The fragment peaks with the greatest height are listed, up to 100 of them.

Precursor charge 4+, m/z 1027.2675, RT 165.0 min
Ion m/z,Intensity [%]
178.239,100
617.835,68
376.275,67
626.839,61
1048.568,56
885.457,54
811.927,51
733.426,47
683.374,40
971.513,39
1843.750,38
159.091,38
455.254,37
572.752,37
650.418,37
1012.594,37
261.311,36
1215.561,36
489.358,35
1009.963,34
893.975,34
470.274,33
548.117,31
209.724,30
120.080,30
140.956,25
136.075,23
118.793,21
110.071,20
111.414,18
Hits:
#1 (+229.16)-IENVSHLTELQEFWMNDNLLESWSDLDELK(+229.16) (prob. 90%)
Modifications: a TMT 6/10/11-plex tag on the N-terminus and a TMT 6/10/11-plex tag on K30 | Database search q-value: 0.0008 | Protein's organism: Felis catus | Neutral mass: 4105.041 Da | Residues the ladder does not order: I1-H6, L7-E9, Q11-E12, W14-N18, L19-S22, S24-L26, D27-E28
Assigned peaks: 110.071: immonium H | 120.080: immonium F | 159.091: immonium W | 376.275: y1+ | 455.254: b6++ | 489.358: y2+ | 617.835: y8++ | 626.839: b9++ | 683.374: b10++ | 733.426: y4+ | 811.927: b12++ | 885.457: b13++ | 1048.568: y7+ | 1215.561: b18++

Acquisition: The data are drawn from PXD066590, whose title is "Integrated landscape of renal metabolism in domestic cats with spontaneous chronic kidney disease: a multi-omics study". In terms of species, the sample is from Felis catus. Sample conditions: material: kidney cortex. The digesting enzyme was trypsin. These spectra were measured on Orbitrap Fusion Lumos.